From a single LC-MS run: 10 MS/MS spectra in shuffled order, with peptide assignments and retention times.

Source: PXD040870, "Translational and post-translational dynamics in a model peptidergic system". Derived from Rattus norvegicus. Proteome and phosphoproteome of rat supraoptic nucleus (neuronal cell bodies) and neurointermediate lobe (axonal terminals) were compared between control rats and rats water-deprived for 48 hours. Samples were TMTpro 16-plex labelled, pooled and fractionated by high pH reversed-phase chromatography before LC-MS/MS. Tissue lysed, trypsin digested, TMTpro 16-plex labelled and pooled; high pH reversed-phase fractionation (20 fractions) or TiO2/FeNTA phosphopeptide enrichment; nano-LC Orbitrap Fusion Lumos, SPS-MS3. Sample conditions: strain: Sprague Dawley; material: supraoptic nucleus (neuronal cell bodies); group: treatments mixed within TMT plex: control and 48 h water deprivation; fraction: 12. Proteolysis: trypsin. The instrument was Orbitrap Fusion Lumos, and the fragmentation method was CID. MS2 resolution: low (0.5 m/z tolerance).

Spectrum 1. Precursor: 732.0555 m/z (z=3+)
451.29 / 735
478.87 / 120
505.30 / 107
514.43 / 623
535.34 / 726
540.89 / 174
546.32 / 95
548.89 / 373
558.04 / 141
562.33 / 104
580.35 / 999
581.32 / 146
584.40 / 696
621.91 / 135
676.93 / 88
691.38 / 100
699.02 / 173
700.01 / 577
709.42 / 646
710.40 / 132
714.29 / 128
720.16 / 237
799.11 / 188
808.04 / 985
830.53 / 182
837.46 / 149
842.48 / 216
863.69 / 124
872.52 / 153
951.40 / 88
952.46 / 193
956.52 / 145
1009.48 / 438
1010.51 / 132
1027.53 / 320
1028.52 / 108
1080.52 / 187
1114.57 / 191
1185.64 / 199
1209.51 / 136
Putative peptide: [TMTpro]-TEPPLNASAGDQEEK[TMTpro] (99%)
Annotated peaks: 580.35 (y(2)); 808.04 (b(13)^2); 451.29 (y(1)); 535.34 (b(2)); 584.40 (y(8)^2); 709.42 (y(3)); 514.43 (b(7)^2); 1009.48 (y(6)); 548.89 (b(8)-18^2); 1027.53 (b(7)); 842.48 (b(5)); 1185.64 (b(9)); 952.46 (y(5)); 1114.57 (b(8)); 799.11 (b(13)-18^2); 1080.52 (y(7)); 830.53 (y(13)^2); 540.89 (y(7)^2); 872.52 (b(14)^2); 837.46 (y(4)); 581.32 (y(2) 13C); 956.52 (b(6)); 558.04 (b(8)^2); 621.91 (b(10)^2); 710.40 (y(3) 13C); 1010.51 (y(6) 13C); 478.87 (b(6)^2); 1028.52 (b(7) 13C); 505.30 (b(7)-18^2 or y(6)^2); 562.33 (y(2)-18); 691.38 (y(3)-18); 676.93 (y(10)^2)
RT (min): 68.2

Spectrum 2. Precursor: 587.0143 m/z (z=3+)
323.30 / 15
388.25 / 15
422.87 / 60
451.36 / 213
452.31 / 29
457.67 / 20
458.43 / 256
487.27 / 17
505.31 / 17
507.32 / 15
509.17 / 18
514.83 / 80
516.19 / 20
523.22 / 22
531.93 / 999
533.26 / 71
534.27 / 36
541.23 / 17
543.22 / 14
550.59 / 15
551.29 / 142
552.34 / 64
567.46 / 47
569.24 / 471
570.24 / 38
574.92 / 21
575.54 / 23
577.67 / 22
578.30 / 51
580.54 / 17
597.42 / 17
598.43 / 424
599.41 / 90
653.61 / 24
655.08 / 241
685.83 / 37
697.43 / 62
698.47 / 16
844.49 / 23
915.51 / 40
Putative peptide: [TMTpro]-EPELAAFVFK[TMTpro] (99%)
Annotated peaks: 531.93 (b(7)^2); 598.43 (y(2)); 458.43 (y(5)^2 or b(6)^2); 655.08 (b(9)^2 or y(9)-17^2); 451.36 (y(1)); 599.41 (y(2) 13C); 697.43 (y(3)); 452.31 (y(1) 13C); 698.47 (y(3) 13C)
RT (min): 116.4

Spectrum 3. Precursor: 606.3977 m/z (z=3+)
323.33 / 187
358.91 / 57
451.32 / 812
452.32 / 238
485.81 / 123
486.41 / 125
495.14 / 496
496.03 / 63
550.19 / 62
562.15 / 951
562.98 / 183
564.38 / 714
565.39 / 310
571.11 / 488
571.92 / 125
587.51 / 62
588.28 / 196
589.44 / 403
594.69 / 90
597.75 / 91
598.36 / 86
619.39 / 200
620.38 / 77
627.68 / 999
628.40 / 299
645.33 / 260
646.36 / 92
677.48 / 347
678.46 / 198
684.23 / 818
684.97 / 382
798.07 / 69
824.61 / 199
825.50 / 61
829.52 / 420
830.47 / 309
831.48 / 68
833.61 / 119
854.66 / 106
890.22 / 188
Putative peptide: [TMTpro]-NSIPIPTIIIK[TMTpro] (99%)
Annotated peaks: 627.68 (b(9)^2); 684.23 (b(10)^2); 451.32 (y(1)); 564.38 (y(2)); 495.14 (y(6)^2); 571.11 (b(8)^2); 829.52 (b(5)); 677.48 (y(3)); 565.39 (y(2) 13C); 452.32 (y(1) 13C); 619.39 (b(3)); 678.46 (y(3) 13C); 485.81 (y(6)-18^2); 620.38 (b(3) 13C); 358.91 (b(4)^2)
RT (min): 112.7

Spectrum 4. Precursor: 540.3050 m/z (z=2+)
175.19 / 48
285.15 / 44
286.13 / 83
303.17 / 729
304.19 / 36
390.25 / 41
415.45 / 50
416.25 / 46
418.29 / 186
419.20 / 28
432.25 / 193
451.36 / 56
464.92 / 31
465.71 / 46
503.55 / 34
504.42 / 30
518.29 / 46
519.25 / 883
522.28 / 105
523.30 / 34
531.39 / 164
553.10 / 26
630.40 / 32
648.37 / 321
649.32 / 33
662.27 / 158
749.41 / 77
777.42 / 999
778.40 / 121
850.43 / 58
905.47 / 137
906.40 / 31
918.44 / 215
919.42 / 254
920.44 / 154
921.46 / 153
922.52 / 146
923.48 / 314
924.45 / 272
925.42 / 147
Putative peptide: [TMTpro]-ITEEGAR (90%)
Annotated peaks: 777.42 (b(4)); 519.25 (b(2)); 303.17 (y(3)); 648.37 (b(3)); 432.25 (y(4)); 418.29 (b(1)); 531.39 (precursor-18^2); 662.27 (y(6)); 905.47 (b(6)); 778.40 (b(4) 13C); 286.13 (y(3)-17); 749.41 (a(4)); 175.19 (y(1)); 285.15 (y(3)-18); 390.25 (a(1)); 649.32 (b(3) 13C); 630.40 (b(3)-18); 906.40 (b(6) 13C); 419.20 (b(1) 13C)
RT (min): 30.4

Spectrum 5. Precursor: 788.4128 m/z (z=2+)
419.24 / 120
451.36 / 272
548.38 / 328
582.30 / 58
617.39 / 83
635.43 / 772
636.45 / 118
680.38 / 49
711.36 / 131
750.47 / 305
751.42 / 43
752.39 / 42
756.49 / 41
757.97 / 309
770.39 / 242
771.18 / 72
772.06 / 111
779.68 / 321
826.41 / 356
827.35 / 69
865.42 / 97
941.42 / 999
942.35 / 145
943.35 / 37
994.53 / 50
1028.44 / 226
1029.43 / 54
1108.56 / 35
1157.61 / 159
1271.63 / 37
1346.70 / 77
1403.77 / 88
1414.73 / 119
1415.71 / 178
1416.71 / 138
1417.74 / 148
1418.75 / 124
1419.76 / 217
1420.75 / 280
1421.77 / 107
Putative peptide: [TMTpro]-NYEDDSPK[TMTpro] (99%)
Annotated peaks: 941.42 (b(5)); 635.43 (y(3)); 826.41 (b(4)); 548.38 (y(2)); 779.68 (precursor-18^2); 750.47 (y(4)); 451.36 (y(1)); 1028.44 (b(6)); 1157.61 (y(7)); 942.35 (b(5) 13C); 711.36 (b(3)); 419.24 (b(1)); 636.45 (y(3) 13C); 865.42 (y(5)); 617.39 (y(3)-18); 827.35 (b(4) 13C); 582.30 (b(2)); 1029.43 (b(6) 13C); 994.53 (y(6)); 751.42 (y(4) 13C); 1108.56 (b(7)-17)
RT (min): 52.4

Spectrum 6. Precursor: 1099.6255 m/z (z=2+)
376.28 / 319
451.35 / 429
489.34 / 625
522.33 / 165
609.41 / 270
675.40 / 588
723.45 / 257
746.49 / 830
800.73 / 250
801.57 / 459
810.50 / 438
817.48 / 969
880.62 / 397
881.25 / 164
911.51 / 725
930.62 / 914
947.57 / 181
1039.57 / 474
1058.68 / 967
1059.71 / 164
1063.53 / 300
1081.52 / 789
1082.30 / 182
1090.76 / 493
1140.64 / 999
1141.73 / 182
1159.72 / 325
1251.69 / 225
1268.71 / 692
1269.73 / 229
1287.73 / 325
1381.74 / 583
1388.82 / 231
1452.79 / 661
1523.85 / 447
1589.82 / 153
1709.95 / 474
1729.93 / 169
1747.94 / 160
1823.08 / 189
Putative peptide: [TMTpro]-AIWAALQTQTSNSAK[TMTpro] (99%)
Annotated peaks: 1140.64 (y(8)); 817.48 (b(5)); 1058.68 (b(7)); 930.62 (b(6)); 746.49 (b(4)); 911.51 (y(6)); 1268.71 (y(9)); 1452.79 (y(11)); 489.34 (b(2)); 675.40 (b(3)); 1381.74 (y(10)); 1090.76 (precursor-18^2); 1039.57 (y(7)); 1709.95 (y(13)); 1523.85 (y(12)); 810.50 (y(5)); 451.35 (y(1)); 1159.72 (b(8)); 1287.73 (b(9)); 376.28 (b(1)); 609.41 (y(3)); 723.45 (y(4)); 1388.82 (b(10)); 1251.69 (y(9)-17); 1823.08 (y(14)); 1729.93 (b(14)-18); 522.33 (y(2)); 1059.71 (b(7) 13C); 1747.94 (b(14)); 1589.82 (b(12))
RT (min): 102.7

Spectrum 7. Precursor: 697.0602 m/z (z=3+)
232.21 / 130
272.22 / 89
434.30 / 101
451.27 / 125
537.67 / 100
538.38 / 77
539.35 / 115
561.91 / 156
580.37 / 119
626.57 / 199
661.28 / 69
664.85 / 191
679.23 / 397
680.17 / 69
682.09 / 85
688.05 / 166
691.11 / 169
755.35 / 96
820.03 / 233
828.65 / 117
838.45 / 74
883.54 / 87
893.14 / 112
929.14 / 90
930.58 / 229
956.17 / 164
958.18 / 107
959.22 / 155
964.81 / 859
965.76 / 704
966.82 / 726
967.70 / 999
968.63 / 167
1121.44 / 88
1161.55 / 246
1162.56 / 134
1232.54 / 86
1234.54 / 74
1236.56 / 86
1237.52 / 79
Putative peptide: [TMTpro]-EQQK[TMTpro]EEEEK[TMTpro] (99%)
Annotated peaks: 967.70 (y(5)); 626.57 (b(5)^2); 968.63 (y(5) 13C); 561.91 (b(4)^2); 451.27 (y(1)); 580.37 (y(2)); 828.65 (y(8)^2); 434.30 (b(1)); 755.35 (b(7)^2 or y(7)-18^2); 682.09 (b(6)-18^2); 838.45 (y(4)); 1234.54 (b(5)-17)
RT (min): 41.2

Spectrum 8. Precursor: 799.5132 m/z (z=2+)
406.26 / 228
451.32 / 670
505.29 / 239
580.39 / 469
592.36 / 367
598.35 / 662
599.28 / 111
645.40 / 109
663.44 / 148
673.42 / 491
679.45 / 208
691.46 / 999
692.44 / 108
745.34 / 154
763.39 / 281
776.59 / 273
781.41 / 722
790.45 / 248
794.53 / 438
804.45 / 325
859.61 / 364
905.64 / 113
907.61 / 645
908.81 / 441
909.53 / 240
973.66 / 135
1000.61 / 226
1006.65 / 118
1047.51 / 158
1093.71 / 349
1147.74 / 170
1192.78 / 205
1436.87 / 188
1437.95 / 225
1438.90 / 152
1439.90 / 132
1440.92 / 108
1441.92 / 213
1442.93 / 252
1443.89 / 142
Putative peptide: [TMTpro]-TVSVLPVFK[TMTpro] (99%)
Annotated peaks: 691.46 (b(4)); 451.32 (y(1)); 598.35 (y(2)); 907.61 (y(5)); 673.42 (b(4)-18); 580.39 (y(2)-18); 794.53 (y(4)); 592.36 (b(3)); 1093.71 (y(7)); 804.45 (b(5)); 790.45 (precursor-18^2); 505.29 (b(2)); 406.26 (b(1)); 1000.61 (b(7)); 679.45 (y(3)-18); 1192.78 (y(8)); 1147.74 (b(8)); 663.44 (a(4)); 1006.65 (y(6)); 599.28 (y(2) 13C); 692.44 (b(4) 13C)
RT (min): 104.1

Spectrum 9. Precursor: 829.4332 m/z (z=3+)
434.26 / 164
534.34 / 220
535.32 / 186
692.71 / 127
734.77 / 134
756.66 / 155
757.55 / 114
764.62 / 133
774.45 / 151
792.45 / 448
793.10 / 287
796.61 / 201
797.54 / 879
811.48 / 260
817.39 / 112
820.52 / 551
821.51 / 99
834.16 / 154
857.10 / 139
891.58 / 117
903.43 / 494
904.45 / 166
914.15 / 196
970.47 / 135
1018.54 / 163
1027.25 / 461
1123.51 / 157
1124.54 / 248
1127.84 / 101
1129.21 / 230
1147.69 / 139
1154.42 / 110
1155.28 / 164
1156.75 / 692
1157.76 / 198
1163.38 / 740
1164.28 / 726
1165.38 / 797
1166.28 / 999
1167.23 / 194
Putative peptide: [TMTpro]-ETGLDSK[TMTpro]EDENILSGDR (99%)
Annotated peaks: 1156.75 (b(16)^2); 820.52 (b(5)); 903.43 (y(8)); 1027.25 (y(16)^2 or b(13)^2); 792.45 (b(9)^2); 914.15 (b(11)^2); 904.45 (y(8) 13C); 434.26 (y(4) or b(1)); 1018.54 (y(9)); 834.16 (y(12)^2); 774.45 (y(7)); 1147.69 (y(10) or b(16)-18^2); 857.10 (b(10)^2); 970.47 (b(12)^2); 891.58 (y(13)^2); 821.51 (b(5) 13C)
RT (min): 81.4

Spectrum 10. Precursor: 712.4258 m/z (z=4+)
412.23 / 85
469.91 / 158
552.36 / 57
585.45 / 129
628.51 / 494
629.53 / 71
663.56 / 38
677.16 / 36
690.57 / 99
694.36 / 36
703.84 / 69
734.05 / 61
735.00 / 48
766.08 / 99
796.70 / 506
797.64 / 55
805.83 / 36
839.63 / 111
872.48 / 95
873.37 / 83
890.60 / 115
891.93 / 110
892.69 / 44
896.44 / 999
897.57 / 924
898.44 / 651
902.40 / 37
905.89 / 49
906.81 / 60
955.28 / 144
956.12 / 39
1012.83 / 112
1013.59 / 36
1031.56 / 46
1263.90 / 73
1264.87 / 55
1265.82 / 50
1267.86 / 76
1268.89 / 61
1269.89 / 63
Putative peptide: [TMTpro]-K[TMTpro]K[TMTpro]PLPDTSEDRDTK[TMTpro] (99%)
Annotated peaks: 796.70 (b(6)^2); 628.51 (y(8)^2); 469.91 (y(5)^2); 955.28 (b(9)^2); 585.45 (b(2)^2); 890.60 (b(8)^2); 1012.83 (b(10)^2); 839.63 (y(12)^2); 690.57 (b(4)^2); 766.08 (b(12)^3); 412.23 (y(4)^2); 552.36 (y(2))
RT (min): 54.2